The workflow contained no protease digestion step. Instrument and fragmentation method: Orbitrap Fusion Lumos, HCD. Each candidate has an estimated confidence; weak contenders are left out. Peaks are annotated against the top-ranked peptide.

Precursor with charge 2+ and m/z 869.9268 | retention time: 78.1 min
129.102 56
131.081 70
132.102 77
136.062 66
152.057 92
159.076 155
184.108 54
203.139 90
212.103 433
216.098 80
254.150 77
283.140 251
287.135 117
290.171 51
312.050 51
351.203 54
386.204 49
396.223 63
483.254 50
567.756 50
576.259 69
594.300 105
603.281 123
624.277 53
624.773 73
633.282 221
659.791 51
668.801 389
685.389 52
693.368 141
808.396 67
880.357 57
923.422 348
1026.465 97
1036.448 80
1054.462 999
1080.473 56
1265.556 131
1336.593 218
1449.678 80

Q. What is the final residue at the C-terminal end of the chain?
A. L/I, that is, leucine or isoleucine.

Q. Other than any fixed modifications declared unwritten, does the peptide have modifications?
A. No, there is none to report.

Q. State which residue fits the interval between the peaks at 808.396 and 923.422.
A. The spacing comes out at 115.026. That corresponds to aspartate (D), residue mass 115.027.

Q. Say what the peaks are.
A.
131.081 int(SA-CO)
132.102 y(1)
159.076 int(SA)
184.108 int(PN-CO)
203.139 y(2)
212.103 int(PN)
216.098 b(2)
283.140 int(PNA)
287.135 b(3)
290.171 y(3)
386.204 b(4)
396.223 int(PNAL)
483.254 int(PNALS)
576.259 b(11) 2+
594.300 b(6)
624.277 b(12)-H2O 2+
624.773 b(12)-NH3 2+
633.282 b(12) 2+
659.791 b(13)-H2O 2+
668.801 b(13) 2+
685.389 y(7)
693.368 b(7)
808.396 b(8)
923.422 b(9)
1026.465 a(10)
1036.448 b(10)-H2O
1054.462 b(10)
1265.556 b(12)
1336.593 b(13)
1449.678 b(14)

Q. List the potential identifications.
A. TNAVAHVDDMPNALSAL
Conf.: firm

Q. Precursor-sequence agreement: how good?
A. The deviation from the calculated m/z of 869.9251 is +2.0 ppm.

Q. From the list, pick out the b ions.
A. b2, b3, b4, b6, b7, b8, b9, b10, b11, b12, b13 and b14.

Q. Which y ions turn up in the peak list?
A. y1, y2, y3 and y7.

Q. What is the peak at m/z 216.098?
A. You are looking at b(2) at m/z 216.098, which corresponds to the first 2 residues (TN), charge 1+.